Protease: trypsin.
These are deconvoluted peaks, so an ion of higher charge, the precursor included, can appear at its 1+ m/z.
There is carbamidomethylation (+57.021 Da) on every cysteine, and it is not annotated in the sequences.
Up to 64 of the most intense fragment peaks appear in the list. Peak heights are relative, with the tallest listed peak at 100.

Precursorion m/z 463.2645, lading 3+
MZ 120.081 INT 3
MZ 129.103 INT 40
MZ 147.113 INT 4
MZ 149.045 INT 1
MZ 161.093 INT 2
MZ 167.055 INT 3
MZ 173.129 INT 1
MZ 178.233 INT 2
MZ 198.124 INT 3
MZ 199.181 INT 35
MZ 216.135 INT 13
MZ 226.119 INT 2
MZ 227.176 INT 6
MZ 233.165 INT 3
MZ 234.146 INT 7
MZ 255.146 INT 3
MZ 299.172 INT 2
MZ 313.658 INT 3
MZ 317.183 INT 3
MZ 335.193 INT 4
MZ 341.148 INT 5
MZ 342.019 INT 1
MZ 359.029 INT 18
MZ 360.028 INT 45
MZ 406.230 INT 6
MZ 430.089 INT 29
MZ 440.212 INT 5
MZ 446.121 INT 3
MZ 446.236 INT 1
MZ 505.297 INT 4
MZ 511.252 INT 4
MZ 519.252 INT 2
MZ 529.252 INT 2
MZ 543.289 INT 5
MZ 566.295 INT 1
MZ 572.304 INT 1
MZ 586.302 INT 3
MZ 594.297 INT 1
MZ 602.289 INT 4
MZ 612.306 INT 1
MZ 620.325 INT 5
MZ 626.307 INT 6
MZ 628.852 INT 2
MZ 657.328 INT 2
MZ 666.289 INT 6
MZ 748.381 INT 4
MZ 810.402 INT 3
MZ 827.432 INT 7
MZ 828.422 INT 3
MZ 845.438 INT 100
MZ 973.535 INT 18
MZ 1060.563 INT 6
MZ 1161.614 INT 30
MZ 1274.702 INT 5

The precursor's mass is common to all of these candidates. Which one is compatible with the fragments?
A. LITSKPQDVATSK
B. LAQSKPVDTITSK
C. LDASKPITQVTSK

A, LITSKPQDVATSK. Series b and y, matched ions: 13 for A, 4 for B and 4 for C.

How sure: 99%
Marked peaks: 147.113 (y1), 234.146 (y2), 335.193 (y3), 406.230 (y4), 505.297 (y5), 620.325 (y6), 748.381 (y7), 845.438 (y8), 973.535 (y9), 1060.563 (y10), 1161.614 (y11), 1274.702 (y12), 227.176 (b2), 129.103 (y1-H2O), 216.135 (y2-H2O), 317.183 (y3-H2O), 827.432 (y8-H2O), 828.422 (y8-NH3), 572.304 (y11-H2O 2+), 628.852 (y12-H2O 2+), 199.181 (a2), 198.124 (internal-PQ-CO), 226.119 (internal-PQ), 341.148 (internal-PQD), 440.212 (internal-PQDV), 511.252 (internal-PQDVA)